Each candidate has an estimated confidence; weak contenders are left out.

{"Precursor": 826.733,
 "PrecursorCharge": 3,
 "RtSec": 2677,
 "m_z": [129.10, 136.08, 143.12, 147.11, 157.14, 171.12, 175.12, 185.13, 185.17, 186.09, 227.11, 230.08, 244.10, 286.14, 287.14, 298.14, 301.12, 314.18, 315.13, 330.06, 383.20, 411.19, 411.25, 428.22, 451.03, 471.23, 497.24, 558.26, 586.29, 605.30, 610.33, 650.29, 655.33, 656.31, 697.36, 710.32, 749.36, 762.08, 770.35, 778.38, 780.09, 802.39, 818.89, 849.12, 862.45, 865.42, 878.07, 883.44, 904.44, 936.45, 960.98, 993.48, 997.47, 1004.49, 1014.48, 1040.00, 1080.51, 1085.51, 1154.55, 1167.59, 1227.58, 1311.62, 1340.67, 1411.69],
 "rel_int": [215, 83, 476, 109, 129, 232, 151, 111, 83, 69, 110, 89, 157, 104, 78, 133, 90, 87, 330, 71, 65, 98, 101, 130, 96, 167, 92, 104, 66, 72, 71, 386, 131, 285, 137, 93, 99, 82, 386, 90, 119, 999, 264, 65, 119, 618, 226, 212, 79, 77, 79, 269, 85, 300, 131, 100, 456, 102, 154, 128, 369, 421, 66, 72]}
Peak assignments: 143.12 [a2] | 171.12 [b2] | 175.12 [y1] | 286.14 [b3] | 298.14 [int. PEA] | 301.12 [int. DNA] | 411.25 [y3] | 471.23 [b5] | 558.26 [b6] | 655.33 [y5] | 656.31 [y11++] | 770.35 [y6] | 865.42 [y7-H2O] | 883.44 [y7] | 904.44 [y16++] | 960.98 [y17++] | 997.47 [y8-NH3] | 1004.49 [y18++] | 1014.48 [y8] | 1040.00 [y19++] | 1085.51 [y9] | 1154.55 [y21++] | 1167.59 [b12] | 1311.62 [y11]
Assignment: AVDNASIDGD[Dehydrated]KVPEAMIDEDVHR, possible; AVDNASID[Dehydrated]GDKVPEAMIDEDVHR, possible
Too few site-determining ions to place the modification firmly.
Neutral mass: 2477.177 Da

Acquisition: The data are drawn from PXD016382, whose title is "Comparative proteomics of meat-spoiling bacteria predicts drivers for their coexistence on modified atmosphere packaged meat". The sample: material: bacterial cells; medium: meat simulation medium; time: exponential growth phase. Protease used: trypsin. Instrument = Q Exactive HF-X; fragmentation = HCD.